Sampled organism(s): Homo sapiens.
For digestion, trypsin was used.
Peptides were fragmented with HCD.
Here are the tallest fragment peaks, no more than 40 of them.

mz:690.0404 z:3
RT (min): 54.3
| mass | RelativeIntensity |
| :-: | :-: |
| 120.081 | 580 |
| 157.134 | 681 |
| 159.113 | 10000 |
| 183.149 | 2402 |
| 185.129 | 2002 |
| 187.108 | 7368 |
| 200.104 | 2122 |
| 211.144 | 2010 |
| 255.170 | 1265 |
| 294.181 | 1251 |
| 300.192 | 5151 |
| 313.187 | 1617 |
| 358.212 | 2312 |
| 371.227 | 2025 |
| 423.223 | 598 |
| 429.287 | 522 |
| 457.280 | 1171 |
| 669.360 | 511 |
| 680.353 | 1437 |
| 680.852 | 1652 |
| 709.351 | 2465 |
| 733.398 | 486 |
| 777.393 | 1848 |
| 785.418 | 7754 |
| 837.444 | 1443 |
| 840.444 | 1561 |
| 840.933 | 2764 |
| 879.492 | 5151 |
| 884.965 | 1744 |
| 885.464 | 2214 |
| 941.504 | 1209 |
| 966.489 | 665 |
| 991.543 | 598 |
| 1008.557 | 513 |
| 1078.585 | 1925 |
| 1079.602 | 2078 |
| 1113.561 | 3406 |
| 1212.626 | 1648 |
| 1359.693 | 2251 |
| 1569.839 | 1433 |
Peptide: SVIAQPIFVFEKGEQTFK, 0.99
PTMs: none
Calculated monoisotopic mass: 2067.1041 Da
Precursor error: -2.3 ppm
Matched intensity: 83%
Source protein: Ran-binding protein 3-like (RANBP3L, Q86VV4)
Protein positions: 33-50
Taxon: Homo sapiens
Order not fixed by the main ion series: S1-V2, P6-I7, G13-T16, F17-K18
Interpreted peaks:
- 120.081: immonium F
- 157.134: IA-CO internal
- 159.113: a2
- 183.149: PI-CO internal
- 185.129: IA internal
- 187.108: b2
- 200.104: AQ internal
- 211.144: PI internal
- 294.181: y2
- 300.192: b3
- 313.187: IAQ internal
- 358.212: PIF internal
- 371.227: b4
- 457.280: PIFV internal
- 680.353: y11++
- 680.852: y11++ M+1
- 709.351: y6
- 785.418: y13++
- 837.444: y7
- 840.444: y14-H2O++
- 840.933: y14-NH3++
- 884.965: y15++
- 885.464: y15++ M+1
- 941.504: y16++
- 966.489: y8
- 1113.561: y9
- 1212.626: y10
- 1359.693: y11
- 1569.839: y13